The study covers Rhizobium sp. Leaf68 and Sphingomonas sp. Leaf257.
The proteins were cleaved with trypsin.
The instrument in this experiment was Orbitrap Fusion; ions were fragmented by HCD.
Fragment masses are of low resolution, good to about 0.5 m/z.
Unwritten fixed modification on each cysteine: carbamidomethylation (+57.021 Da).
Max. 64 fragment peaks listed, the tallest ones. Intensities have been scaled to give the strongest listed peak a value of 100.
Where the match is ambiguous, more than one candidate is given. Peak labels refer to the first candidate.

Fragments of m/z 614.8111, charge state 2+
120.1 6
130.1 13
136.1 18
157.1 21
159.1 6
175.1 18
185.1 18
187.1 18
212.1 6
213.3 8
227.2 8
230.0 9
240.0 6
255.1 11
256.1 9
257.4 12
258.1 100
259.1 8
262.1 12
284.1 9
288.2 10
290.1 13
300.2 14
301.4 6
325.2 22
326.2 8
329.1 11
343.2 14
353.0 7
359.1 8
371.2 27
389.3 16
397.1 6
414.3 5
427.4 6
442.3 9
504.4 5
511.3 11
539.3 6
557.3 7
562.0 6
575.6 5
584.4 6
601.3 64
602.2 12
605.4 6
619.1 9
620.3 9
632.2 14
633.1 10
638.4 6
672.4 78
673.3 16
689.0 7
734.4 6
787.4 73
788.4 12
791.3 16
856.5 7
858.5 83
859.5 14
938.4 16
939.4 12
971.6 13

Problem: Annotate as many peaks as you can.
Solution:
157.1: y1-H2O
159.1: a2
175.1: y1
187.1: b2
240.0: b3-H2O
258.1: b3
288.2: y2
343.2: a4
371.2: b4
389.3: y3
414.3: a5
442.3: b5
504.4: y4
539.3: b6-H2O
557.3: b6
584.4: y5-NH3
601.3: y5
602.2: y5 M+1
672.4: y6
673.3: y6 M+1
787.4: y7
788.4: y7 M+1
858.5: y8
859.5: y8 M+1
971.6: y9

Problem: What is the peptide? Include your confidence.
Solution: {"ADALADAPDTIR": "near certain"}

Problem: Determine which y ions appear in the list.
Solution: y1, y2, y3, y4, y5, y6, y7, y8 and y9.

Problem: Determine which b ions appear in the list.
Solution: b2, b3, b4, b5 and b6.